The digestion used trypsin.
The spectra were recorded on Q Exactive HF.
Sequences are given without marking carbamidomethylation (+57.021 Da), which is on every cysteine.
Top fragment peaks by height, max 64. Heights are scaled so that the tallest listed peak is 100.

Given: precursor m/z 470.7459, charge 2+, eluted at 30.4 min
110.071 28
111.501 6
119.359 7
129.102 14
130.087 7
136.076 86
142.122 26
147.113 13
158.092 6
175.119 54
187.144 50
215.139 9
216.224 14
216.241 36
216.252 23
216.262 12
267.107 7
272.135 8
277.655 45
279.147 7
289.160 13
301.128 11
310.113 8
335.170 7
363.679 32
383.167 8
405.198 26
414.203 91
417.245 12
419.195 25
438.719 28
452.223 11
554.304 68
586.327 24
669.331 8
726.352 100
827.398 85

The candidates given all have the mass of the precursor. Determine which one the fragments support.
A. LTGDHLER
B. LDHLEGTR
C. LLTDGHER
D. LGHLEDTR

The answer is A. Matched b and y ions: 11 for A, 3 for B, 3 for C and 3 for D.

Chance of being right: 99%
Peak identities: immonium H = 110.071, y1-NH3 = 158.092, y1 = 175.119, a2 = 187.144, b2 = 215.139, y4(2+) = 277.655, internal-GDH = 310.113, y5(2+) = 335.170, y6(2+) = 363.679, y7-H2O(2+) = 405.198, y7(2+) = 414.203, y3 = 417.245, y4 = 554.304, y5 = 669.331, y6 = 726.352, y7 = 827.398